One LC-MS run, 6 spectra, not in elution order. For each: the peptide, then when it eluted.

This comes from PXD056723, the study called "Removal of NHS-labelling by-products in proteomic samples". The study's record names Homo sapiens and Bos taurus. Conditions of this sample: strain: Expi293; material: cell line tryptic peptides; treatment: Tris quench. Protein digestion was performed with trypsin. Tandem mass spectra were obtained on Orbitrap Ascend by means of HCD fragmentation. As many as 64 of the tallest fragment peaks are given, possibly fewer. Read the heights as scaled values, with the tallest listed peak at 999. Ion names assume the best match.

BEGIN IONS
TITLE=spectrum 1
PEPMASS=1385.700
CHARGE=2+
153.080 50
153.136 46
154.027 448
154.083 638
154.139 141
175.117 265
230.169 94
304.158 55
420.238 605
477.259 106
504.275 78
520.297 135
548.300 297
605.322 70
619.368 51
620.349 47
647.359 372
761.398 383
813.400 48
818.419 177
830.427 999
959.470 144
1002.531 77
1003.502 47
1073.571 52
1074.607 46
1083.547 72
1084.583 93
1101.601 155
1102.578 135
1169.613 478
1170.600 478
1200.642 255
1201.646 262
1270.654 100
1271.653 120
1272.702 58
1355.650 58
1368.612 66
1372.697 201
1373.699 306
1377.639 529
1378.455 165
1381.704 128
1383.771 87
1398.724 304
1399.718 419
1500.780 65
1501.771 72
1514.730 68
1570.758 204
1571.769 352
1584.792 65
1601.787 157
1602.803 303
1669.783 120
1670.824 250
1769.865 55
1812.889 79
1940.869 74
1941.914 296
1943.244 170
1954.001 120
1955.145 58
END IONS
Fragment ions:
* 175.117 = y_1
* 304.158 = y_2
* 420.238 = b_1
* 477.259 = b_2
* 504.275 = y_4
* 520.297 = a_3
* 548.300 = b_3
* 605.322 = y_5
* 619.368 = a_4
* 647.359 = b_4
* 761.398 = b_5
* 813.400 = y_7-NH3
* 818.419 = b_6
* 830.427 = y_7
* 959.470 = y_8
* 1002.531 = b_8
* 1083.547 = b_9-H2O
* 1101.601 = b_9
* 1169.613 = y_10
* 1200.642 = b_10
* 1201.646 = b_10 M+1
* 1270.654 = y_11
* 1271.653 = y_11 M+1
* 1355.650 = b_12-NH3
* 1372.697 = b_12
* 1373.699 = b_12 M+1
* 1381.704 = y_12-NH3
* 1398.724 = y_12
* 1399.718 = y_12 M+1
* 1500.780 = b_13
* 1501.771 = b_13 M+1
* 1570.758 = y_14
* 1571.769 = y_14 M+1
* 1584.792 = b_14-NH3
* 1601.787 = b_14
* 1602.803 = b_14 M+1
Rank 1: [TMTpro]-DGAVNGPSVVGDQTPIEPQTSIER
Estimated probability: 99%
Retention time: 51.4 min

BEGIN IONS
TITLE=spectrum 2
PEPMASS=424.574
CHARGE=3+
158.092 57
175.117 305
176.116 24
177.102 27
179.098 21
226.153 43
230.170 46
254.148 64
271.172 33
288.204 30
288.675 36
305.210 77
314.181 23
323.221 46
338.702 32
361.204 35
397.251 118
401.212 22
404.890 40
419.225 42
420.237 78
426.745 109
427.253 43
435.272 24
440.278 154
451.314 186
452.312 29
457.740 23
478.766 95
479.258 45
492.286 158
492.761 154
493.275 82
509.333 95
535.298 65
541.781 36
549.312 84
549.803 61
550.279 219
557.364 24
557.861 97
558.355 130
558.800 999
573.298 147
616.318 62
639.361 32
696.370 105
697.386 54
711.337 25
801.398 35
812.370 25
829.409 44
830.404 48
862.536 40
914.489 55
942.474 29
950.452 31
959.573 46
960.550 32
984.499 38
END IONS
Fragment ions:
* 158.092 = y_1-NH3
* 175.117 = y_1
* 271.172 = y_2-NH3
* 288.204 = y_2
* 288.675 = b_2++
* 305.210 = intact tag
* 419.225 = b_5++
* 420.237 = b_1
* 426.745 = y_7++
* 435.272 = y_3
* 492.286 = y_4
* 492.761 = b_6++
* 549.312 = b_7++
* 639.361 = y_5
* 696.370 = y_6
* 984.499 = b_6
Rank 1: [TMTpro]-DRGFGFIR
Estimated probability: 99%
Retention time: 47.3 min

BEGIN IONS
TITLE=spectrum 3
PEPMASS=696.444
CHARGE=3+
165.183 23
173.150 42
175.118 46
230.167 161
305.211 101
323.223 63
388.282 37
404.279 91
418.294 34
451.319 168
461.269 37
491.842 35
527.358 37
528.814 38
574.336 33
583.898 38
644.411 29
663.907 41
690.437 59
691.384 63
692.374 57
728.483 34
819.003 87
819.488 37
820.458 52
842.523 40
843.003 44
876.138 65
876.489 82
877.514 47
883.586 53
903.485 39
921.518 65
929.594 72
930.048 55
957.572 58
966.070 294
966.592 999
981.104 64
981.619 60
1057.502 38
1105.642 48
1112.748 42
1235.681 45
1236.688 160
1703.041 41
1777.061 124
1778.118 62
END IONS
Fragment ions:
* 305.211 = intact tag
* 404.279 = b_1
* 451.319 = y_1
* 491.842 = y_3++
* 527.358 = y_4++
* 574.336 = b_3-H2O
* 583.898 = y_5++
* 690.437 = p-H2O+++
* 819.003 = b_10++
* 820.458 = b_5
* 842.523 = y_10++
* 903.485 = b_6-H2O
* 921.518 = b_6
* 1105.642 = b_8
Rank 1: [TMTpro]-VSTEVTLAVK[TMTpro]K[TMTpro]
Estimated probability: 99%
Retention time: 55.1 min

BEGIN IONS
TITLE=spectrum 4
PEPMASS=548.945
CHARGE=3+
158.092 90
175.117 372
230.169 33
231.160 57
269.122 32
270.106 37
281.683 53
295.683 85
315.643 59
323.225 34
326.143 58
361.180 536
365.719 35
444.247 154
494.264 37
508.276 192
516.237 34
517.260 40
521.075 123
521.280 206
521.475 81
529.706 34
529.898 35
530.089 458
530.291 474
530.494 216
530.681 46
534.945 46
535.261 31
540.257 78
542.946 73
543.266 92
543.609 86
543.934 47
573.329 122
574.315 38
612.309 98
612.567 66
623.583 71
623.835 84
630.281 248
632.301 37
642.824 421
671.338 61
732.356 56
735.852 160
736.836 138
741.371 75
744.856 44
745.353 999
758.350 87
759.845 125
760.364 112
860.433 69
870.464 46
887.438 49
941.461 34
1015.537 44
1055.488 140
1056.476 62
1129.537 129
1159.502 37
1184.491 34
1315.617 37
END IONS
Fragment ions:
* 158.092 = y_1-NH3
* 175.117 = y_1
* 231.160 = b_1++
* 270.106 = int. PGD
* 295.683 = b_2++
* 315.643 = y_6++
* 361.180 = y_3
* 444.247 = b_5++
* 508.276 = b_6++
* 542.946 = p-H2O+++
* 543.266 = p-NH3+++
* 573.329 = b_2-NH3
* 630.281 = y_6
* 642.824 = b_9++
* 671.338 = b_10++
* 735.852 = b_11++
* 758.350 = y_7
* 870.464 = b_5-NH3
* 1015.537 = b_6
* 1184.491 = y_11
Rank 1: [TMTpro]-REPAEQPGDGER
Estimated probability: 99%
Retention time: 23.0 min

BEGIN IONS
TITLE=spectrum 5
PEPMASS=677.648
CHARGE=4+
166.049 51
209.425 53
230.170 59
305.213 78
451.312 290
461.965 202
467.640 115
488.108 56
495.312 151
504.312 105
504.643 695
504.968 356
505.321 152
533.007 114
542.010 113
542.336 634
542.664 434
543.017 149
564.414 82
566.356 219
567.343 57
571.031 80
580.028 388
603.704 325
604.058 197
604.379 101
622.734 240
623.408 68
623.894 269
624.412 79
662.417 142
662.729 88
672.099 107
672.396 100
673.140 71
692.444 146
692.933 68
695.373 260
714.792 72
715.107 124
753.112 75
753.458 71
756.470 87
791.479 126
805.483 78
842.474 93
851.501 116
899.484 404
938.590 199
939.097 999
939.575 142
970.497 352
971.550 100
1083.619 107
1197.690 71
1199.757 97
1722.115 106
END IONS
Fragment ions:
* 451.312 = y_1
* 461.965 = b_7+++
* 504.643 = b_8+++
* 542.336 = b_9+++
* 566.356 = y_2
* 580.028 = b_10+++
* 603.704 = b_11+++
* 622.734 = b_12+++
* 623.894 = b_6++
* 673.140 = p-H2O++++
* 692.444 = b_7++
* 753.112 = b_15+++
* 756.470 = b_8++
* 842.474 = y_4
* 899.484 = y_5
* 1083.619 = y_7
Rank 1: [TMTpro]-LK[TMTpro]PEGLHQLLAGFEDK[TMTpro]
Estimated probability: 99%
Retention time: 73.7 min

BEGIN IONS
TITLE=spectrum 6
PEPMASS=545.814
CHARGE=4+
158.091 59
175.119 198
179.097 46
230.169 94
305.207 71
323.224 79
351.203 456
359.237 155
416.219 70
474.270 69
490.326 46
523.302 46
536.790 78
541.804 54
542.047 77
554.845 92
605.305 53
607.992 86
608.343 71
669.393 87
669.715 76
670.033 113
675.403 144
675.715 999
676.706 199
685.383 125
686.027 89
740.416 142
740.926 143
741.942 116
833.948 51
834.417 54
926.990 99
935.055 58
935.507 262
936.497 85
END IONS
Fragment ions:
* 158.091 = y_1-NH3
* 175.119 = y_1
* 351.203 = y_6++
* 359.237 = y_3
* 474.270 = y_4
* 490.326 = b_3++
* 536.790 = y_9++
* 554.845 = b_4++
* 669.393 = b_12+++
Rank 1: [TMTpro]-LK[TMTpro]EELEEARDIAR
Estimated probability: 99%
Retention time: 55.8 min